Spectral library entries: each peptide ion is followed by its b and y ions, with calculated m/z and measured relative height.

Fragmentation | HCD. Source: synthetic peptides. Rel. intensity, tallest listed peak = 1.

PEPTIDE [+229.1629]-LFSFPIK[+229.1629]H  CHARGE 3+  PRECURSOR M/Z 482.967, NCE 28
156.077 : 0.82 (y1)
257.171 : 0.10 (y2^2)
343.254 : 0.04 (b1)
362.239 : 0.34 (y4^2)
435.774 : 0.02 (y5^2)
479.290 : 0.02 (y6^2)
490.323 : 0.07 (b2)
513.335 : 0.39 (y2)
577.355 : 0.31 (b3)
626.419 : 0.12 (y3)
646.413 : 1.00 (b7^2)
723.471 : 0.20 (y4)
724.423 : 0.63 (b4)
934.560 : 0.05 (b6)

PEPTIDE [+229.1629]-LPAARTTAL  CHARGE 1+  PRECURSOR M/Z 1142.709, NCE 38
343.254 : 1.00 (b1)
440.307 : 0.11 (b2)
511.344 : 0.26 (b3)
561.336 : 0.06 (y5)
582.381 : 0.19 (b4)
632.373 : 0.06 (y6)
703.410 : 0.02 (y7)
738.482 : 0.16 (b5)
800.462 : 0.25 (y8)
839.530 : 0.03 (b6)
940.578 : 0.06 (b7)
1011.615 : 0.09 (b8)

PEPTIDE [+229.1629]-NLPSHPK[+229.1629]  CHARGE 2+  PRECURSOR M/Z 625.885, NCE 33
344.213 : 0.34 (b1)
376.276 : 0.15 (y1)
397.740 : 0.03 (y5^2)
454.282 : 0.03 (y6^2)
457.297 : 0.64 (b2)
473.328 : 1.00 (y2)
554.350 : 0.04 (b3)
610.387 : 0.05 (y3)
641.382 : 0.07 (b4)
778.441 : 0.43 (b5)
794.472 : 0.60 (y5)
907.556 : 0.06 (y6)

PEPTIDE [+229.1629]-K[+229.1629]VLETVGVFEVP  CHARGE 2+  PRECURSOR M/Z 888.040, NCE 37
116.071 : 0.05 (y1)
215.139 : 0.03 (y2)
564.873 : 0.19 (b6^2)
587.428 : 0.04 (b1)
593.384 : 1.00 (b7^2)
642.918 : 0.63 (b8^2)
686.497 : 0.03 (b2)
716.452 : 0.21 (b9^2)
780.974 : 0.20 (b10^2)
799.581 : 0.02 (b3)
928.623 : 0.05 (b4)
1029.671 : 0.05 (b5)
1128.739 : 0.04 (b6)
1185.761 : 0.10 (b7)
1284.829 : 0.05 (b8)
1431.898 : 0.01 (b9)
1560.940 : 0.01 (b10)

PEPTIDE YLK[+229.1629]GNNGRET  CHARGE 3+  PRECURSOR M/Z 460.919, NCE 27
120.066 : 0.03 (y1)
277.155 : 0.11 (b2)
317.710 : 0.08 (b3^2)
462.231 : 0.13 (y4)
552.802 : 1.00 (y8^2)
576.274 : 0.21 (y5)
609.344 : 0.27 (y9^2)
634.413 : 0.04 (b3)
690.317 : 0.05 (y6)
747.338 : 0.26 (y7)

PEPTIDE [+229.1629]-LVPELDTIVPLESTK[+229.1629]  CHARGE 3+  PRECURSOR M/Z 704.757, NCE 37
343.254 : 0.15 (b1)
376.276 : 0.38 (y1)
442.323 : 0.56 (b2)
452.271 : 0.17 (y6^2)
477.323 : 0.14 (y2)
501.805 : 0.04 (y7^2)
564.355 : 0.37 (y3)
668.418 : 0.46 (b4)
693.398 : 0.38 (y4)
781.502 : 0.17 (b5)
806.482 : 0.12 (y5)
885.509 : 0.05 (y14^2)
896.529 : 0.30 (b6)
903.535 : 1.00 (y6)
997.577 : 0.39 (b7)
1002.603 : 0.10 (y7)
1110.661 : 0.15 (b8)
1209.729 : 0.11 (b9)

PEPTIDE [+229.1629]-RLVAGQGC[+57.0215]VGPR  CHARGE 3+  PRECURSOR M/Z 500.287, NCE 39
175.119 : 0.41 (y1)
193.639 : 0.38 (b1^2)
214.634 : 0.01 (y4^2)
250.181 : 0.15 (b2^2)
272.172 : 0.17 (y2)
294.650 : 0.05 (y5^2)
299.716 : 0.16 (b3^2)
329.193 : 0.84 (y3)
335.234 : 0.14 (b4^2)
363.745 : 0.19 (b5^2)
386.271 : 0.07 (b1)
387.190 : 0.01 (y7^2)
427.774 : 0.33 (b6^2)
428.262 : 0.57 (y4)
451.219 : 0.01 (y9^2)
456.285 : 0.39 (b7^2)
499.355 : 0.04 (b2)
536.300 : 1.00 (b8^2)
585.834 : 0.19 (b9^2)
588.292 : 0.20 (y5)
598.424 : 0.05 (b3)
614.345 : 0.38 (b10^2)
645.314 : 0.73 (y6)
662.872 : 0.07 (b11^2)
669.461 : 0.04 (b4)
726.482 : 0.08 (b5)
773.372 : 0.10 (y7)
830.394 : 0.23 (y8)
854.541 : 0.03 (b6)
901.431 : 0.15 (y9)
911.562 : 0.04 (b7)
1000.499 : 0.05 (y10)
1071.593 : 0.04 (b8)
1113.583 : 0.04 (y11)

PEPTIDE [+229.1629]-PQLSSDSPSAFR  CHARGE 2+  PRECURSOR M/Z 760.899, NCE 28
175.119 : 0.20 (y1)
322.187 : 0.02 (y2)
393.224 : 0.02 (y3)
455.282 : 0.15 (b2)
568.366 : 0.14 (b3)
577.309 : 0.08 (y5)
655.398 : 0.07 (b4)
664.341 : 1.00 (y6)
742.430 : 0.03 (b5)
779.368 : 0.02 (y7)
857.457 : 0.71 (b6)
866.400 : 0.04 (y8)
944.489 : 0.10 (b7)
953.432 : 0.09 (y9)
1066.516 : 0.04 (y10)
1128.573 : 0.02 (b9)
1194.575 : 0.02 (y11)
1199.611 : 0.04 (b10)
1346.679 : 0.03 (b11)

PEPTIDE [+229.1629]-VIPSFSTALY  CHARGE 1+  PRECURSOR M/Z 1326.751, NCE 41
329.239 : 1.00 (b1)
442.323 : 0.34 (b2)
539.375 : 0.01 (b3)
626.407 : 0.04 (b4)
773.476 : 0.02 (b5)
860.508 : 0.02 (b6)

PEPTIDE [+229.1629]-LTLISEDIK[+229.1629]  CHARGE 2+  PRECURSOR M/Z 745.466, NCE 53
343.254 : 1.00 (b1)
376.276 : 0.37 (y1)
444.302 : 0.87 (b2)
489.360 : 0.19 (y2)
557.386 : 0.23 (b3)
604.387 : 0.03 (y3)
670.470 : 0.04 (b4)
733.429 : 0.01 (y4)
757.502 : 0.02 (b5)
820.461 : 0.02 (y5)
1001.572 : 0.02 (b7)

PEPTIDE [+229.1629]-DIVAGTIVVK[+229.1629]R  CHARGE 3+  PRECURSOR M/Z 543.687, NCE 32
175.119 : 0.50 (y1)
345.197 : 0.30 (b1)
458.281 : 0.20 (b2)
536.856 : 0.30 (y8^2)
557.350 : 0.30 (b3)
586.390 : 0.40 (y9^2)
628.387 : 0.20 (b4)
631.445 : 0.10 (y3)
642.932 : 0.80 (y10^2)
685.408 : 0.30 (b5)
727.971 : 1.00 (b10^2)
730.514 : 0.20 (y4)
786.456 : 0.70 (b6)
899.540 : 0.30 (b7)
998.608 : 0.10 (b8)
1001.667 : 0.10 (y7)
1072.704 : 0.20 (y8)

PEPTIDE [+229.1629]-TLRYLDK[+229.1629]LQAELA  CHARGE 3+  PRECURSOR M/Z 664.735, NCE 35
203.139 : 0.28 (y2)
300.705 : 0.12 (b3^2)
331.218 : 0.05 (b1)
438.779 : 0.05 (b5^2)
496.292 : 1.00 (b6^2)
600.403 : 0.08 (b3)
674.921 : 0.10 (b7^2)
731.463 : 0.10 (b8^2)
795.493 : 0.23 (b9^2)
831.011 : 0.12 (b10^2)
831.493 : 0.20 (y12^2)
895.532 : 0.53 (b11^2)
991.577 : 0.15 (b6)
1001.619 : 0.25 (y7)

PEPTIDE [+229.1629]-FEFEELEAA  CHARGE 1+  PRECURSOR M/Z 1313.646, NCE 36
377.239 : 0.47 (b1)
506.281 : 1.00 (b2)
653.350 : 0.40 (b3)
782.392 : 0.76 (b4)
911.435 : 0.87 (b5)
1024.519 : 0.21 (b6)
1153.562 : 0.14 (b7)
1224.599 : 0.02 (b8)

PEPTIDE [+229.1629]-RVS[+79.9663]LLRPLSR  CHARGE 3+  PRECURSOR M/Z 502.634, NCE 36
175.119 : 0.48 (y1)
193.639 : 0.19 (b1^2)
236.648 : 0.11 (y4^2)
243.174 : 0.03 (b2^2)
262.151 : 0.06 (y2)
314.698 : 0.07 (y5^2)
371.240 : 0.05 (y6^2)
375.235 : 0.07 (y3)
386.271 : 0.15 (b1)
427.782 : 0.09 (y7^2)
472.288 : 1.00 (y4)
485.340 : 0.05 (b2)
628.389 : 0.03 (y5)